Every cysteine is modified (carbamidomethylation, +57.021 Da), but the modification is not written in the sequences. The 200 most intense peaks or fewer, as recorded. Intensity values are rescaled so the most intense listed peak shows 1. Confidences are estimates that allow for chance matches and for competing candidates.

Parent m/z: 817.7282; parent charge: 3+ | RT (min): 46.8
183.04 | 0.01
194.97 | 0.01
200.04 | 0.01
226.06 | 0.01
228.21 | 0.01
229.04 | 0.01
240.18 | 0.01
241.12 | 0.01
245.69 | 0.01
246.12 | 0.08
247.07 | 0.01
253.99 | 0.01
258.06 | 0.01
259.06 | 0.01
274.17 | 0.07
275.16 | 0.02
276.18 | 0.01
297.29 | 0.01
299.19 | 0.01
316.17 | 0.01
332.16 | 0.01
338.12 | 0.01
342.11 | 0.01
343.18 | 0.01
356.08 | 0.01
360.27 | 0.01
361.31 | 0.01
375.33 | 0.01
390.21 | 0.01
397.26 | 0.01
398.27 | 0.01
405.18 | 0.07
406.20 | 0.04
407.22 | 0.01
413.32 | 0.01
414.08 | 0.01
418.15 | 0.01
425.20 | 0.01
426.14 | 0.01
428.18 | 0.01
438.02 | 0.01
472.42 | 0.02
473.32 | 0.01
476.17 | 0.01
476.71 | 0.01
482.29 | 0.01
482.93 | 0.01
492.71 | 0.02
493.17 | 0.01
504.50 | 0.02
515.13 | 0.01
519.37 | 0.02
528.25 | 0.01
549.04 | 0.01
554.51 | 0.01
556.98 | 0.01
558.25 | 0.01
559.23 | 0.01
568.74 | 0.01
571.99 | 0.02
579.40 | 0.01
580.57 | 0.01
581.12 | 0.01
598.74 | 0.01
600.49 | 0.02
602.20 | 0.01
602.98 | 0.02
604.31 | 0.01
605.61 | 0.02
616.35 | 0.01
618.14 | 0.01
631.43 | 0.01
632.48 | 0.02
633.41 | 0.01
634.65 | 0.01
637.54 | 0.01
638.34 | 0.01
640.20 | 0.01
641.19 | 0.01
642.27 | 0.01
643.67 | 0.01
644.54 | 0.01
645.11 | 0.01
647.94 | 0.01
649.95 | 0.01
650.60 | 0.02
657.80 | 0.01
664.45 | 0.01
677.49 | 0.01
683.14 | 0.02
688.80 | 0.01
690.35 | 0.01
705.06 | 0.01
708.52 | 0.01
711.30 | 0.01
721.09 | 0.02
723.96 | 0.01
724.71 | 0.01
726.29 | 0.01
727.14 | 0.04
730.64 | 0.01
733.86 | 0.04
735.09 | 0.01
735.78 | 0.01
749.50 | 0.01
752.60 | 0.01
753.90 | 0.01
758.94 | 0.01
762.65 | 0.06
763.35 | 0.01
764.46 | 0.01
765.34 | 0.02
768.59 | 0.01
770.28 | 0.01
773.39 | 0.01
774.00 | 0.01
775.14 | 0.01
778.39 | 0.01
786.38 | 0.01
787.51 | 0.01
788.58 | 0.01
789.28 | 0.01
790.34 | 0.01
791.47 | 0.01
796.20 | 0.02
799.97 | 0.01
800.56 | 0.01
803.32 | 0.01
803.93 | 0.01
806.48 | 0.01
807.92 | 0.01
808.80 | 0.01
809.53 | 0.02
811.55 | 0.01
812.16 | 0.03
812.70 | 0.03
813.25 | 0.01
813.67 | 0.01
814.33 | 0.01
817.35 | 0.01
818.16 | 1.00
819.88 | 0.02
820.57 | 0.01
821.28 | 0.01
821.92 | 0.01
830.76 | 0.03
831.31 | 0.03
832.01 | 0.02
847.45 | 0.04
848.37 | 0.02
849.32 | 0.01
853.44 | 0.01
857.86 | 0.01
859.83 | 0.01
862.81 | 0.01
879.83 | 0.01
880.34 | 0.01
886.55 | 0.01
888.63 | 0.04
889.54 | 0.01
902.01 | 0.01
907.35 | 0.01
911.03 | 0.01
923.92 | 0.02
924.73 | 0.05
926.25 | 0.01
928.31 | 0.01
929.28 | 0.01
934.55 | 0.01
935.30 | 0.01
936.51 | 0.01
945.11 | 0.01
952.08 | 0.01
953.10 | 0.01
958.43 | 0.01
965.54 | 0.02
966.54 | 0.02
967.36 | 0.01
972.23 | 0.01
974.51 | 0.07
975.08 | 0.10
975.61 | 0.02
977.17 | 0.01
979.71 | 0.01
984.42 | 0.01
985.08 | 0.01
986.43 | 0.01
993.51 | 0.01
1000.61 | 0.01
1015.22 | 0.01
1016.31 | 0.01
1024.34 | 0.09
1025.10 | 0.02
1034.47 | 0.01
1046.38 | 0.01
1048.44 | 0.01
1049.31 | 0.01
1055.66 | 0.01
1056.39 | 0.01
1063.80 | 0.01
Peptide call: CLMVTADHGPAVSGAHNTIICAR (0.99)
Mods: only the fixed ones; Chemical formula: C101H167N33O32S3; Theoretical neutral mass: 2450.1617 Da; Error: +0.4 ppm; Matched intensity: 19%; Source protein: ATP-citrate synthase (Acly, Q91V92); Organism: Mus musculus; Order not shown by the fragments: C1-L2, D7-H8, P10-V12, S13-G14, A15-H16, N17-I19, C21-R23
Ion assignments:
274.17  b2
405.18  b3
406.20  y3
407.22  y3 isotope
519.37  y4
600.49  y11^2+
727.14  y21^3+
733.86  y14^2+
762.65  y15^2+
773.39  b7-18
847.45  y7
848.37  y7 isotope
888.63  y17^2+
923.92  y18^2+
966.54  y8-18
967.36  y8-18 isotope
974.51  y19^2+
1024.34  y20^2+
1055.66  y9

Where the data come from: The sample derives from Mus musculus. Conditions of this sample: material: oncogene-expressing (E1A, HRas G12V) mouse embryonic fibroblasts; genotype: Rnf144b knockdown (shRNA); medium: DMEM with 10% FBS. The proteins were cleaved with trypsin. MS/MS on Orbitrap Eclipse, fragmentation by HCD. Fragments were measured at unit resolution, so match them within 0.5 m/z.